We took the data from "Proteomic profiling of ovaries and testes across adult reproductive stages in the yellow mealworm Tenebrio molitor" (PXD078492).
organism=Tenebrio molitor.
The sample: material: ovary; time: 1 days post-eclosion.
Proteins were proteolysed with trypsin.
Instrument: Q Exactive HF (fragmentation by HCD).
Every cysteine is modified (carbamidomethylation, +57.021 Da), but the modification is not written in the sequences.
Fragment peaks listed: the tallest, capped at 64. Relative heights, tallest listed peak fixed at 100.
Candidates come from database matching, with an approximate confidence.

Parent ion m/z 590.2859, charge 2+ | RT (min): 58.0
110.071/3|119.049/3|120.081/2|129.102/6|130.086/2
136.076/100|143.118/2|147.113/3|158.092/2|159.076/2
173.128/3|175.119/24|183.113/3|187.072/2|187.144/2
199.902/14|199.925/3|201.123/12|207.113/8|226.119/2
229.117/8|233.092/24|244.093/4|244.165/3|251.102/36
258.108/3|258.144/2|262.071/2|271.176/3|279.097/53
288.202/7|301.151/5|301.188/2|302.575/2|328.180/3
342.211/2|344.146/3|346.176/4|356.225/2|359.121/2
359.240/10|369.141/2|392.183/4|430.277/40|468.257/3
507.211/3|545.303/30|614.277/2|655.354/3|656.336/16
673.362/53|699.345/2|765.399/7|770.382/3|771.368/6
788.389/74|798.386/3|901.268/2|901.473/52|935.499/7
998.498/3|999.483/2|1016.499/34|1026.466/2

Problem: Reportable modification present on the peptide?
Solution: No modifications to list.

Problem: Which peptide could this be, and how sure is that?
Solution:
  YDLDQDAAIR - firm

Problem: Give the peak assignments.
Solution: 136.076 Y immonium | 158.092 y1-NH3 | 159.076 internal-DA-CO | 175.119 y1 | 187.072 internal-DA | 201.123 internal-DL-CO | 229.117 internal-DL | 244.093 internal-DQ | 251.102 a2 | 258.108 internal-DAA | 271.176 y2-NH3 | 279.097 b2 | 288.202 y2 | 328.180 y6-H2O^2 | 342.211 y3-NH3 | 344.146 internal-DLD | 359.121 internal-DQD | 359.240 y3 | 392.183 b3 | 430.277 y4 | 507.211 b4 | 545.303 y5 | 655.354 y6-H2O | 656.336 y6-NH3 | 673.362 y6 | 770.382 y7-H2O | 771.368 y7-NH3 | 788.389 y7 | 901.473 y8 | 998.498 y9-H2O | 1016.499 y9

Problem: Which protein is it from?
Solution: Voltage-dependent anion-selective channel (GEV33_012899, A0A8J6H801), residues 348 to 357.

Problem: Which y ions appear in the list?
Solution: y1, y2, y3, y4, y5, y6, y7, y8 and y9.

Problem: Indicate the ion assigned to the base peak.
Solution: m/z 136.076, ion Y immonium, the immonium ion of tyrosine.

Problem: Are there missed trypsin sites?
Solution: Zero missed sites.